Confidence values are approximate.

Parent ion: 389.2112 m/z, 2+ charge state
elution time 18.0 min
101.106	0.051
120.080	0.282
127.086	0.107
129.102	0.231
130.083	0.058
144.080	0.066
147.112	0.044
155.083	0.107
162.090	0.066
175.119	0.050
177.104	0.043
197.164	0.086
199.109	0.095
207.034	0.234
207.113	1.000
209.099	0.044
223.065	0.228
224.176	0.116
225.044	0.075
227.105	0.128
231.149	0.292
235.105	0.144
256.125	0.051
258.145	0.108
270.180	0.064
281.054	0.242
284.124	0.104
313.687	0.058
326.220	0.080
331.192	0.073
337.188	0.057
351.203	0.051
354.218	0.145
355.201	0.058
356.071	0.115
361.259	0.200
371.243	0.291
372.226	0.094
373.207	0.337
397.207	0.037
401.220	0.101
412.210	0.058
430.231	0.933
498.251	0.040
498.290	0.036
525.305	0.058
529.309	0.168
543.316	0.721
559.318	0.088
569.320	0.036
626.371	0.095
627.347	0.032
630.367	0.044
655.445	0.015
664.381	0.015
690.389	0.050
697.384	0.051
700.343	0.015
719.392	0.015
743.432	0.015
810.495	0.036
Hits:
- SFIGPEK, firm, 99%
Mods: none
Bonds covered: 5 of 6
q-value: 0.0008
Neutral mass: 776.408 Da
Stretches of unproven order: P5-E6
Matched peaks:
101.106 immonium K
120.080 immonium F
127.086 int GP-28
129.102 y1-18
147.112 y1
155.083 int GP
199.109 int PE-28
207.113 a2
227.105 int PE
235.105 b2
258.145 y2-18
284.124 int GPE
337.188 y6-17^2+
355.201 y3-18
373.207 y3
397.207 int IGPE
430.231 y4
525.305 y5-18
543.316 y5
690.389 y6

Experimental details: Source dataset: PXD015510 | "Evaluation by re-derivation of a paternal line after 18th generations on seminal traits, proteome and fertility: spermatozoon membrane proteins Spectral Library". The origin of the sample is Oryctolagus cuniculus cuniculus. The study asks whether 18 generations of selection for daily growth in a paternal rabbit line changed seminal traits, seminal plasma and sperm proteome, and fertility, comparing two groups re-derived from vitrified embryos. This dataset is the spectral library for spermatozoon membrane proteins, built from a pool of all membrane samples. Conditions of this sample: strain: paternal line R; material: spermatozoa. Protease: trypsin. Measurements were performed with TripleTOF 5600 as the instrument.